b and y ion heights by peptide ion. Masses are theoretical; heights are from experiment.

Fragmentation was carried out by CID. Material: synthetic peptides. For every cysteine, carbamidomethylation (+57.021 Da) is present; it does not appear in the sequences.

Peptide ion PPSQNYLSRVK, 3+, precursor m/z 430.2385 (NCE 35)
147.113 | 2 "y1"
195.113 | 3 "b2"
201.645 | 1 "y3++"
245.161 | 5 "y4++"
246.181 | 2 "y2"
282.145 | 2 "b3"
301.703 | 8 "y5++"
383.235 | 8 "y6++"
402.282 | 5 "y3"
410.203 | 12 "b4"
440.256 | 2 "y7++"
489.314 | 100 "y4"
504.285 | 1 "y8++"
524.246 | 63 "b5"
547.801 | 12 "y9++"
571.801 | 11 "b10++"
596.328 | 90 "y10++"
602.398 | 57 "y5"
687.310 | 36 "b6"
765.462 | 4 "y6"
800.394 | 2 "b7"
879.505 | 1 "y7"
887.426 | 1 "b8"
1007.563 | 1 "y8"
1043.527 | 1 "b9"
1094.595 | 1 "y9"

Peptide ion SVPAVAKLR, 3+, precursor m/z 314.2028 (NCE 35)
175.119 | 1 "y1"
187.108 | 13 "b2"
208.653 | 1 "y3++"
244.171 | 1 "y4++"
284.160 | 1 "b3"
288.203 | 1 "y2"
293.705 | 1 "y5++"
327.203 | 1 "b7++"
329.224 | 1 "y6++"
377.750 | 100 "y7++"
383.745 | 1 "b8++"
416.298 | 1 "y3"
427.285 | 1 "y8++"
454.266 | 1 "b5"
487.335 | 1 "y4"
586.404 | 1 "y5"
657.441 | 1 "y6"

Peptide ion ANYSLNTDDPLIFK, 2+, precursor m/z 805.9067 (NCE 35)
294.181 | 32 "y2"
349.151 | 10 "b3"
407.265 | 7 "y3"
436.183 | 7 "b4"
520.349 | 1 "y4"
549.267 | 15 "b5"
588.319 | 1 "y10++"
617.402 | 52 "y5"
631.835 | 1 "y11++"
663.310 | 11 "b6"
713.367 | 43 "y12++"
732.429 | 21 "y6"
764.357 | 9 "b7"
770.388 | 4 "y13++"
847.456 | 33 "y7"
879.384 | 9 "b8"
948.504 | 46 "y8"
994.411 | 22 "b9"
1062.547 | 100 "y9"
1091.464 | 1 "b10"
1175.631 | 28 "y10"
1204.548 | 7 "b11"
1262.663 | 37 "y11"
1317.632 | 38 "b12"
1425.726 | 4 "y12"
1464.701 | 7 "b13"